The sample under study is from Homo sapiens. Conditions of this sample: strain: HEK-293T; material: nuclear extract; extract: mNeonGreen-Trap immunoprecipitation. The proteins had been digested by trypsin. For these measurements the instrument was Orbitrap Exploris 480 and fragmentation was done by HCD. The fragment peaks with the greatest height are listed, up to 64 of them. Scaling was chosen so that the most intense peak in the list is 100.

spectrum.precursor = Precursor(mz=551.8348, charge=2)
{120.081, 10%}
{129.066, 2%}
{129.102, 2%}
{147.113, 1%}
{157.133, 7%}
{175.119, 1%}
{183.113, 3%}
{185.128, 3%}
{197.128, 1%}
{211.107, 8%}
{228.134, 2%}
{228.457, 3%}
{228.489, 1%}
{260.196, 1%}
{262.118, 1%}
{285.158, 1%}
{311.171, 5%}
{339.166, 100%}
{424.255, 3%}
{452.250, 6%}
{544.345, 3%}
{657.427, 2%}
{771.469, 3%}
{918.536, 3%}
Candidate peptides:
#1 ALFNLGNLLK: high, 99%
Modified residues: none | Chemical formula: C52H87N13O13 | Theoretical neutral mass: 1101.6546 Da | Matched intensity: 20% | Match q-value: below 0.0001 | Protein match: Protein O-mannosyl-transferase TMTC1 (TMTC1, Q8IUR5) | Taxon: Homo sapiens | Precursor neutral mass: 1101.655 Da | Order not fixed by the main ion series: A1-L2, G6-L8
Fragment assignments: 120.081 = imm(F), 129.102 = y1-H2O, 147.113 = y1, 157.133 = a2, 185.128 = b2, 260.196 = y2, 544.345 = y5, 657.427 = y6, 771.469 = y7, 918.536 = y8